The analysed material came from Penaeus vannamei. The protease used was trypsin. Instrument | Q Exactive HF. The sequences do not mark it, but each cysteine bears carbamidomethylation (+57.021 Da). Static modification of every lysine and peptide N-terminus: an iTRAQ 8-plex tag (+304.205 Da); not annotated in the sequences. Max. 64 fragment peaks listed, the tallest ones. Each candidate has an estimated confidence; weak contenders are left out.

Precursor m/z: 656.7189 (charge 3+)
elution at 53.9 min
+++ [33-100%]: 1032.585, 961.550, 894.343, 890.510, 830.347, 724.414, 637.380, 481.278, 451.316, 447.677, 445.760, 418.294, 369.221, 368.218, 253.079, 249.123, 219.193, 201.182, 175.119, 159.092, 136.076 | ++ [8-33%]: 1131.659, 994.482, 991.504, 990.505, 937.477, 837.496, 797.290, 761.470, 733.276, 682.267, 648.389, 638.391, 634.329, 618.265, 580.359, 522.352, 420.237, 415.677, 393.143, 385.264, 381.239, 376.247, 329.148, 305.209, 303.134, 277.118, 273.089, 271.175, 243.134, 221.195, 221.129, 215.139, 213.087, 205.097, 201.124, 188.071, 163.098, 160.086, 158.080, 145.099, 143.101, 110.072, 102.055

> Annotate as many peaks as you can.
451.316 y1; 580.359 y2; 637.380 y3; 724.414 y4; 837.496 y5; 418.294 b1; 648.389 b3; 761.470 b4; 890.510 b5; 961.550 b6; 1032.585 b7; 1131.659 b8; 102.055 E immonium; 305.209 cleaved tag

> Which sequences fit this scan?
{"ITELEAAVISGEK": 0.99}